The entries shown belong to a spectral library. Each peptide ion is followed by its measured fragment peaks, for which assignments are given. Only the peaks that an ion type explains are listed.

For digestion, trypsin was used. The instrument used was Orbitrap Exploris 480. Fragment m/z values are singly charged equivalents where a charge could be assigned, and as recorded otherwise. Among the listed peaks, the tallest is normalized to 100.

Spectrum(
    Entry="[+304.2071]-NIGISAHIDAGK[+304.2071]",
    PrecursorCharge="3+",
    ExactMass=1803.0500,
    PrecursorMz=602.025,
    mz=[110.071,181.108,209.103,223.155,229.117,251.150,296.135,305.214,366.176,419.256,451.319,504.345,508.340,532.340,579.377,589.361,674.449,676.393,694.403,702.444,761.482,771.466,789.477,807.487,832.520,842.503,860.513,944.545,969.577,997.570,1102.615,1225.681,1804.050],
    intensity=[100,3,3,7,1,4,2,5,3,10,6,2,16,9,16,35,3,1,39,14,2,19,31,19,3,16,42,10,13,18,3,14,5],
    assignment=["H immonium","AH-CO internal","AH internal","HI-CO internal","ID internal","HI internal","SAH internal","intact tag","HID internal","b1+","y1+","a2+","y2+","b2+","y3+","b3+","a4+","y4-H2O+","y4+","b4+","a5+","b5-H2O+","b5+","y5+","a6+","b6-H2O+","b6+","y6+","a7+","b7+","y8+","b9+","prec+"]
)
Probability correct: 99%

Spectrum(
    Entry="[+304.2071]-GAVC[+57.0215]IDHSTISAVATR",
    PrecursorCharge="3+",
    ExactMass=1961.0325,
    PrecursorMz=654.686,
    mz=[110.071,112.086,158.092,175.119,207.087,225.098,253.093,259.140,305.213,330.177,347.202,362.235,389.148,405.278,433.272,446.271,504.345,512.780,517.308,532.340,572.789,604.340,623.315,664.376,692.370,715.854,717.423,723.367,749.879,777.457,805.455,818.471,887.493,905.502,920.480,1024.550,1029.544,1042.561,1057.539,1126.559,1139.575,1157.588,1227.605,1270.674,1430.699,1962.034],
    intensity=[100,3,6,21,4,14,7,6,7,4,6,7,4,3,22,4,5,4,5,49,5,32,3,5,29,2,28,2,3,3,8,43,7,85,65,5,13,45,17,3,3,24,8,3,10,14],
    assignment=["H immonium","R-NH3 immonium","y1-NH3+","y1+","HS-H2O internal","HS internal","DH internal","y2-NH3+","intact tag","y3-NH3+","y3+","b1+","C[+57.0215]ID internal","a2+","b2+","y4+","a3+","y10-H2O++","y5+","b3+","b8++","y6+","b9++","a4+","b4+","y13++","y7+","b11++","b12-H2O++","a5+","b5+","y8+","y9-H2O+","y9+","b6+","y10-H2O+","a7+","y10+","b7+","b8-H2O+","y11-H2O+","y11+","b9-H2O+","y12+","y13+","prec+"]
)
Probability correct: 99%

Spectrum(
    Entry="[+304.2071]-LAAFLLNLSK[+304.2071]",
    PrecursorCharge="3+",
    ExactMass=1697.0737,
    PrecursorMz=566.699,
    mz=[120.081,228.134,418.299,451.320,489.335,538.351,560.373,651.438,707.440,748.451,820.525],
    intensity=[34,10,9,17,10,54,48,9,100,4,38],
    assignment=["F immonium","LN internal","b1+","y1+","b2+","y2+","b3+","y3+","b4+","y4-NH3+","b5+"]
)
Probability correct: 99%